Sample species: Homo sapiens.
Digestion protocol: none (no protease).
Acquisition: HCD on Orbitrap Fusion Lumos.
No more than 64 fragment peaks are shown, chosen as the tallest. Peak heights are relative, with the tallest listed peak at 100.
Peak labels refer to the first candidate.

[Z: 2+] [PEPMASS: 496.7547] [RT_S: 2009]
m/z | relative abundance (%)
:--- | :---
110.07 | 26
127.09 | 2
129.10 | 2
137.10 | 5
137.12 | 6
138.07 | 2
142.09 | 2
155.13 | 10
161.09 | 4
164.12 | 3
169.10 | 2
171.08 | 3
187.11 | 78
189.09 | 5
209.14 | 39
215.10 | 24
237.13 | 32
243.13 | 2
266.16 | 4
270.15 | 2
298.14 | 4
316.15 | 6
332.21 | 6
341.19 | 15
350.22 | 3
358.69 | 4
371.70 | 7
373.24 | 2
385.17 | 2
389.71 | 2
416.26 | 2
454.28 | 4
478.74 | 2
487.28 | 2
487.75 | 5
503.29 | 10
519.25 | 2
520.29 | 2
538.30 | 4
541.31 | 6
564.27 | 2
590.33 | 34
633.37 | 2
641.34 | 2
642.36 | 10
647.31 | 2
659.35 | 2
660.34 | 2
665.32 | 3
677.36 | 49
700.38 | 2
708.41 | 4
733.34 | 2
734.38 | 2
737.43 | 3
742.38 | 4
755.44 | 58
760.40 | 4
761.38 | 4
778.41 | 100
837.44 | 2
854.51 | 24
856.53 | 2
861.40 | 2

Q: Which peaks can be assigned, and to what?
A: 161.09 = TS-CO internal, 171.08 = TS-H2O internal, 187.11 = a2, 189.09 = TS internal, 215.10 = b2, 243.13 = y2-NH3, 298.14 = b3-H2O, 316.15 = b3, 385.17 = b4-H2O, 389.71 = y7 2+, 416.26 = y3, 487.75 = precursor-H2O 2+, 503.29 = y4, 590.33 = y5, 659.35 = y6-H2O, 677.36 = y6, 733.34 = b7, 760.40 = y7-H2O, 761.38 = y7-NH3, 778.41 = y7, 861.40 = b8

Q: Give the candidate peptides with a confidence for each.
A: DVTSSSRQI
Reliability: very strong, 99%
Next best: nothing close

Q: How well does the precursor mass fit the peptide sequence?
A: Calc. m/z 496.7540, error +1.4 ppm.